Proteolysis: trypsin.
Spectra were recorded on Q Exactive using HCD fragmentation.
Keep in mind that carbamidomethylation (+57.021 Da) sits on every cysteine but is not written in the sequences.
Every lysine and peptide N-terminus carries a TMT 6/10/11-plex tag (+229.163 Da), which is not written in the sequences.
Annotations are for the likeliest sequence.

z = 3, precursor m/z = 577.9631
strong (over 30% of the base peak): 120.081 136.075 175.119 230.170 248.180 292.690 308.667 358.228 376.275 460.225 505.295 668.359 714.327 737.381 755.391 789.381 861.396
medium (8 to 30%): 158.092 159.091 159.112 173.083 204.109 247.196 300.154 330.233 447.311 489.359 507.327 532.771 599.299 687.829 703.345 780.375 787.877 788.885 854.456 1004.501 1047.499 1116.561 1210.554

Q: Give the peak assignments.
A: {"y1": 175.119, "y4": 460.225, "y5++": 308.667, "y11++": 687.829, "b1": 358.228, "b2": 505.295, "b3": 668.359, "b4": 755.391, "b5": 854.456, "b7": 1116.561, "y1-NH3": 158.092, "y5-NH3": 599.299, "y5-NH3++": 300.154, "y6-NH3": 714.327, "y7-NH3": 861.396, "y9-NH3": 1047.499, "y10-NH3": 1210.554, "b4-H2O": 737.381, "a1": 330.233, "immonium F": 120.081, "immonium Y": 136.075, "whole tag": 230.170}

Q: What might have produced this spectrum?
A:
1. QFYSVFDRGNNR (99%)

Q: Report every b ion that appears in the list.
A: b1, b2, b3, b4, b5 and b7.

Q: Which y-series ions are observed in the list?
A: y1, y4, y5 and y11.

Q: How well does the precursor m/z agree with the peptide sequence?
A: The m/z should be 577.9637 in theory, so the error is -1.0 ppm.